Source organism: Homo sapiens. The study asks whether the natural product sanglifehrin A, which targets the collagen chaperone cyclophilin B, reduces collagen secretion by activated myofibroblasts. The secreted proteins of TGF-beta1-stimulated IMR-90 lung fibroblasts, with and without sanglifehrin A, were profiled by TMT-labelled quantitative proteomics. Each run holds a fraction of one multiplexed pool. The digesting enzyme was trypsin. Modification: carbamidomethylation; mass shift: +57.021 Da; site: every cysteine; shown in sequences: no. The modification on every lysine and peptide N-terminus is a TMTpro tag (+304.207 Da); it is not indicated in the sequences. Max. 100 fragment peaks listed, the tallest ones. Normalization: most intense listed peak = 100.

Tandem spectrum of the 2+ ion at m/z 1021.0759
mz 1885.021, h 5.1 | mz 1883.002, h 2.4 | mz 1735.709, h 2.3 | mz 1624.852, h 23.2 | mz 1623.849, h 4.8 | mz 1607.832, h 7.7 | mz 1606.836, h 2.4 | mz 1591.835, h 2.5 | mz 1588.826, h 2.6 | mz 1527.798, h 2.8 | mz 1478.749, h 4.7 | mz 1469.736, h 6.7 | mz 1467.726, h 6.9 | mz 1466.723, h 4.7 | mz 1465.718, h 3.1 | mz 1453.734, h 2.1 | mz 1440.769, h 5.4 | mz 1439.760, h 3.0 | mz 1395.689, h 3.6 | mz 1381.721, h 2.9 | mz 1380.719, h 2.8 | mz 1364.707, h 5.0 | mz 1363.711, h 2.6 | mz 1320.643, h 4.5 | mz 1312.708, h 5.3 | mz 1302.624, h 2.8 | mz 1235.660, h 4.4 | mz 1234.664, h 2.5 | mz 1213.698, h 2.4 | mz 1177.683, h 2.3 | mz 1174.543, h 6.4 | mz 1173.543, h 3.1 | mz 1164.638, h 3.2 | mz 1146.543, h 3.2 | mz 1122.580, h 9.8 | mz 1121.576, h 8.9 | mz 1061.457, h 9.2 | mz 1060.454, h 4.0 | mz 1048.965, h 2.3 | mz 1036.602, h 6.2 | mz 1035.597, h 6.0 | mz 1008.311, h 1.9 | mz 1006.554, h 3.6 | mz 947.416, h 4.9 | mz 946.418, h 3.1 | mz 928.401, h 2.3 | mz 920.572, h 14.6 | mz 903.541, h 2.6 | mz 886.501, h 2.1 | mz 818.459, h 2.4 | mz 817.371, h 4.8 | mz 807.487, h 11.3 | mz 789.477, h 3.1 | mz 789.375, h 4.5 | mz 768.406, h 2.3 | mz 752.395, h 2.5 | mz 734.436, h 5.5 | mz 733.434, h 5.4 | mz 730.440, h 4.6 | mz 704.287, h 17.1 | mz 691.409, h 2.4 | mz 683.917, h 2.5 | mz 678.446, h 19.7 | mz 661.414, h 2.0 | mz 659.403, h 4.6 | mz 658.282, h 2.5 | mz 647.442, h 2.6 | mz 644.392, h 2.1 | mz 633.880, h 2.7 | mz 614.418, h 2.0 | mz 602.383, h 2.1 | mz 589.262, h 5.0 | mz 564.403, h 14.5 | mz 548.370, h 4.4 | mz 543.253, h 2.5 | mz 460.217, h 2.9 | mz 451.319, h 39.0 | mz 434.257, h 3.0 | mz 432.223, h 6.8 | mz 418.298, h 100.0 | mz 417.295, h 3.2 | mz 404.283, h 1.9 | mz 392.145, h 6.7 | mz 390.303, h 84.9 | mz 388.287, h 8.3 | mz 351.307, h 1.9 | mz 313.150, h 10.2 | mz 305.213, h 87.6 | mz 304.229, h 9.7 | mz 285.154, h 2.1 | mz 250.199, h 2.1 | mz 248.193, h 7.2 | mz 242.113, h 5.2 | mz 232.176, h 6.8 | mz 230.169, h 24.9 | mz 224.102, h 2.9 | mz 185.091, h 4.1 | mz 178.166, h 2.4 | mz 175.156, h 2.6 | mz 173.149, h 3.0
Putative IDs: {"IPSGAFEDLENLK": 0.99}
Mods: only the fixed ones
Formula: C80[13C]14H151N17[15N]4O28
Theoretical neutral mass: 2040.1389 Da
Error: -0.8 ppm
Matched intensity: 60%
Bonds covered: 11 of 12
Species: Homo sapiens
Observed mass: 2040.137 Da
Order not fixed by the main ion series: P2-S3
Peak identities: int. PS = 185.091; int. PSG-H2O = 224.102; int. PSG = 242.113; intact tag = 305.213; int. PSGA = 313.150; a1 = 390.303; int. FED = 392.145; b1 = 418.298; y1 = 451.319; int. PSGAF = 460.217; y2 = 564.403; int. PSGAFE = 589.262; b3 = 602.383; b4 = 659.403; y3-NH3 = 661.414; y3 = 678.446; b5 = 730.440; y4-H2O = 789.477; y4 = 807.487; y5-NH3 = 903.541; y5 = 920.572; b7 = 1006.554; y6 = 1035.597; y6 iso1 = 1036.602; b8 = 1121.576; b8 iso1 = 1122.580; y7 = 1164.638; b9 = 1234.664; b10 = 1363.711; y10 = 1439.760; y12-NH3 = 1606.836; y12 = 1623.849